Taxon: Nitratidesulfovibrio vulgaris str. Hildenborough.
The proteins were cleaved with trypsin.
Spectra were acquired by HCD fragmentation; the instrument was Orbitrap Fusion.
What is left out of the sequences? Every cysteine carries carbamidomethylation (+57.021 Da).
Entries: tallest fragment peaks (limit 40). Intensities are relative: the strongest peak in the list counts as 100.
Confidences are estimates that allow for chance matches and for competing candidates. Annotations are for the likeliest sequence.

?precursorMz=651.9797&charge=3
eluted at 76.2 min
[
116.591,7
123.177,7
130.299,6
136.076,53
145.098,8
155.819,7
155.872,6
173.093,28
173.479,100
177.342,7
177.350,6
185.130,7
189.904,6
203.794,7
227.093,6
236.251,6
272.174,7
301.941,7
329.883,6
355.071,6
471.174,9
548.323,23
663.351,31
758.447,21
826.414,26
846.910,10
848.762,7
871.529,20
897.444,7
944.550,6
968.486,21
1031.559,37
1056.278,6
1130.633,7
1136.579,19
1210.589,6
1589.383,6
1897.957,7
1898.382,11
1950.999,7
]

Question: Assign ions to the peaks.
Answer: 136.076 imm(Y) | 185.130 b2 | 272.174 y2 | 471.174 internal PDEE | 548.323 y4 | 663.351 y5 | 826.414 y6 | 897.444 y7 | 968.486 y8 | 1136.579 y10

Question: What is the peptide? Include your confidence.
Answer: ALYPDEEPAAAYDYLPR
Estimated confidence: secure
Probable second peptide in the scan: TAVCIDAILAQK (2+), giving 173.093 b2 | 758.447 y7 | 871.529 y8 | 1031.559 y9 | 1130.633 y10